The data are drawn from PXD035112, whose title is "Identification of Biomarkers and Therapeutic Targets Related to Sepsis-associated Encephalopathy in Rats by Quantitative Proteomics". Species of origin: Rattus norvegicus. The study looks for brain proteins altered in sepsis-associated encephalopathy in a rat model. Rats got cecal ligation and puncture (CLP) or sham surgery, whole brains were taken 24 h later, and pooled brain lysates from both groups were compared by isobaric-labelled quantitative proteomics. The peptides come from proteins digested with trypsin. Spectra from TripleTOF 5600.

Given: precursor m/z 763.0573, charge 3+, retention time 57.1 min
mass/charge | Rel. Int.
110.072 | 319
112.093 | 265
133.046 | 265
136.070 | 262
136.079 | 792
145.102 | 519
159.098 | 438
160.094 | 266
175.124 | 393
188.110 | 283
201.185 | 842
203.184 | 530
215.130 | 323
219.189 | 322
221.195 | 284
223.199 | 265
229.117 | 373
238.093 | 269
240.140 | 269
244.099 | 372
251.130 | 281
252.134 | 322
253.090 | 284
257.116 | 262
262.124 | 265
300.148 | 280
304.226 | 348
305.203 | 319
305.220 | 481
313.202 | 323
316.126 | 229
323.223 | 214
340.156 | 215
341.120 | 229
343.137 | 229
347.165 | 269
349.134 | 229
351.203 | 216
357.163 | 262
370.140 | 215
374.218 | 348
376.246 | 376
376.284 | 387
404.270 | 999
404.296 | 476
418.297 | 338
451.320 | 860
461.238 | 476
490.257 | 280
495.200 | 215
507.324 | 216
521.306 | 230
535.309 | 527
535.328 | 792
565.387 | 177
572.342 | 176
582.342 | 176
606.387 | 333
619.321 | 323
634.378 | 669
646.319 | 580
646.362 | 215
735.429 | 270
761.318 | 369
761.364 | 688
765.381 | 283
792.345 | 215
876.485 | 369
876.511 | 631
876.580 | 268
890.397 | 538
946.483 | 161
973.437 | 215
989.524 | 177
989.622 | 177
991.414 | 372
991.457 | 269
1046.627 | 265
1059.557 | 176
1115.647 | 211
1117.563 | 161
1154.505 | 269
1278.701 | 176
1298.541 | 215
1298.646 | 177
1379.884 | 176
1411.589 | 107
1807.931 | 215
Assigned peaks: 136.08: Imm-Y | 374.22: y3+ | 376.28: a1+ | 461.24: y4+ | 507.32: a2+ | 535.33: b2+ | 606.39: a3+ | 634.38: b3+ | 646.32: y6+ | 761.36: y7+ | 876.51: b5+ | 890.40: y8+ | 973.44: y9-H2O+ | 991.46: y9+ | 1046.63: b7+ | 1115.65: b8-H2O+ | 1154.51: y10+ | 1278.70: b9-H2O+ | 1298.54: y12+
ID: (+304.21)-VMVELLGSYTEDNASQAR (99%)
Modified residues: an iTRAQ 8-plex tag on the N-terminus; Formula: C90[13C]7H159N26[15N]O34S; Cleavages seen: 12 of 17; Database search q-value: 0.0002; Neutral mass: 2286.150 Da